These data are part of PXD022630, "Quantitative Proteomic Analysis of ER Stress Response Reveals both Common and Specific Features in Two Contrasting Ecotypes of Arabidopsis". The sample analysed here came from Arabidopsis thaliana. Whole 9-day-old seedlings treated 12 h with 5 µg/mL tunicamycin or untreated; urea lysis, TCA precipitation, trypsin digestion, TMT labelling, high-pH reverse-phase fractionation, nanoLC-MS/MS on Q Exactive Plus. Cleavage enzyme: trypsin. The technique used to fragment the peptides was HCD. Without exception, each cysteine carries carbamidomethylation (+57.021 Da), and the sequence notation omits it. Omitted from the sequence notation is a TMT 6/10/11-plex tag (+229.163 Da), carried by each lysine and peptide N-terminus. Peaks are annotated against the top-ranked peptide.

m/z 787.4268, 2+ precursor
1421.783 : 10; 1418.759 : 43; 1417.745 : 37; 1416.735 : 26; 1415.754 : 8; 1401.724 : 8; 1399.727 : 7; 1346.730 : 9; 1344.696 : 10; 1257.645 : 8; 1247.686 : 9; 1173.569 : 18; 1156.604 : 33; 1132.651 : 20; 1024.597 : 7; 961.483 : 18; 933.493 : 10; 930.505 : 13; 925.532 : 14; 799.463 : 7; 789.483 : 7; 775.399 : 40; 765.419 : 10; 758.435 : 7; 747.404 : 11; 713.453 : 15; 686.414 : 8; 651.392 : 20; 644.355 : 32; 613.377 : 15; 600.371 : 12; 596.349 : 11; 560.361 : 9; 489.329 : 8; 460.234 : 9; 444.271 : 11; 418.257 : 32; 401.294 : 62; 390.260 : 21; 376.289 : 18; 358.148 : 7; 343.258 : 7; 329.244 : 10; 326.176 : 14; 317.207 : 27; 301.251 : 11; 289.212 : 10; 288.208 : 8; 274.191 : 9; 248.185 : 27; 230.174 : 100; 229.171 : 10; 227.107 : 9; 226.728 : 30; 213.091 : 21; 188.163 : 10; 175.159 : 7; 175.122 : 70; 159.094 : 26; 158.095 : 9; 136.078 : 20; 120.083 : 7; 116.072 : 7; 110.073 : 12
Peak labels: 158.095 -> y1-NH3 | 159.094 -> imm W | 175.122 -> y1 | 213.091 -> int PD | 227.107 -> int PE | 230.174 -> tag ion | 288.208 -> y2 | 289.212 -> a1 | 317.207 -> b1 | 326.176 -> int PDL | 358.148 -> int PEM | 390.260 -> a2 | 401.294 -> y3 | 418.257 -> b2 | 596.349 -> y5-NH3 | 613.377 -> y5 | 644.355 -> b4 | 747.404 -> a5 | 775.399 -> b5 | 799.463 -> y6 | 930.505 -> y7 | 933.493 -> a6 | 961.483 -> b6 | 1156.604 -> y9 | 1173.569 -> b8 | 1257.645 -> y10 | 1399.727 -> b10
Likeliest peptide: STPEMWPDLIR
Match confidence: secure, 99%
Molecular formula: C68[13C]4H113N16[15N]O20S; Monoisotopic mass: 1572.8173 Da; Error: +13.8 ppm; Intensity explained: 56%; Bond coverage: 8 of 10; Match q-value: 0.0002; Neutral mass: 1572.839 Da